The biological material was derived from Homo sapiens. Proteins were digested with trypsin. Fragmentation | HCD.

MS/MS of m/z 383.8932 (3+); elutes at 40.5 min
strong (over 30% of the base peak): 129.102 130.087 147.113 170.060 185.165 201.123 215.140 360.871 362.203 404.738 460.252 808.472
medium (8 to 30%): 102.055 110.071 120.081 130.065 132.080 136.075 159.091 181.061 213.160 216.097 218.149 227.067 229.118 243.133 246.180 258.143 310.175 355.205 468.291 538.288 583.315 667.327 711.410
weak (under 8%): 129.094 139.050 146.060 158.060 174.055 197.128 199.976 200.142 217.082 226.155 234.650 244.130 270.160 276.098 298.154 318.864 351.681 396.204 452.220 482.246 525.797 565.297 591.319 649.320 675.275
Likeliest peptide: VIEPKDIHAK (near certain, 99%)
Matched intensity: 59% | Bond coverage: 9 of 9 | Protein match: Methanethiol oxidase (SELENBP1, Q13228) | Location: 121-130 | Order taken from the database: none
Labelled peaks:
102.055,imm(E)
110.071,imm(H)
129.102,y1-H2O
130.087,y1-NH3
147.113,y1
185.165,a2
201.123,y2-NH3
213.160,b2
215.140,int. IE-CO
218.149,y2
226.155,int. PK
229.118,int. DI
234.650,y4++
243.133,int. IE
244.130,int. KD
270.160,y7+++
355.205,y3
404.738,y7++
460.252,y8-H2O++
468.291,y4
525.797,y9++
583.315,y5
711.410,y6
808.472,y7